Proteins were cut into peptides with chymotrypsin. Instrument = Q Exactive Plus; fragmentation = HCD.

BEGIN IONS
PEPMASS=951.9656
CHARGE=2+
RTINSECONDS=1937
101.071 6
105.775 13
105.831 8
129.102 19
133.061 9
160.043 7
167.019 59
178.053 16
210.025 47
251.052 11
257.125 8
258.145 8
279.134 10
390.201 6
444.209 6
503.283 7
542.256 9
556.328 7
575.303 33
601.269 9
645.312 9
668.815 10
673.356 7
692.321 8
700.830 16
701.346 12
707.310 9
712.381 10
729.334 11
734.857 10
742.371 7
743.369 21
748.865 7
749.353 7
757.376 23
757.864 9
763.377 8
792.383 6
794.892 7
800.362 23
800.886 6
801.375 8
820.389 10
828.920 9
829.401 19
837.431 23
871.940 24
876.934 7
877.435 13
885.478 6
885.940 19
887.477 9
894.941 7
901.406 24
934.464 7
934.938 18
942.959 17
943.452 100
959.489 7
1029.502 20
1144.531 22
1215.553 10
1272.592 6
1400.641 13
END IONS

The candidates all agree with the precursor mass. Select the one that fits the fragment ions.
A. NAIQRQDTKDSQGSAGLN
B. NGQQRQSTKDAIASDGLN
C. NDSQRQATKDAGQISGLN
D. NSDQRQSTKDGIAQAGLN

Answer: C

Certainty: 99%
Annotated peaks:
m/z 101.071: Q immonium
m/z 133.061: y1
m/z 257.125: internal AGQ
m/z 258.145: internal ISG
m/z 390.201: y4
m/z 503.283: y5
m/z 601.269: b5
m/z 692.321: b13-NH3++
m/z 700.830: b13++
m/z 729.334: b6
m/z 742.371: y8-NH3
m/z 748.865: b14-NH3++
m/z 757.376: b14++
m/z 792.383: b15-NH3++
m/z 800.362: b7
m/z 800.886: b15++
m/z 820.389: b16-H2O++
m/z 828.920: y16-NH3++
m/z 829.401: b16++
m/z 837.431: y16++
m/z 876.934: b17-H2O++
m/z 877.435: b17-NH3++
m/z 885.940: b17++
m/z 894.941: y17++
m/z 901.406: b8
m/z 942.959: p-H2O++
m/z 943.452: p-NH3++
m/z 1029.502: b9
m/z 1144.531: b10
m/z 1215.553: b11
m/z 1272.592: b12
m/z 1400.641: b13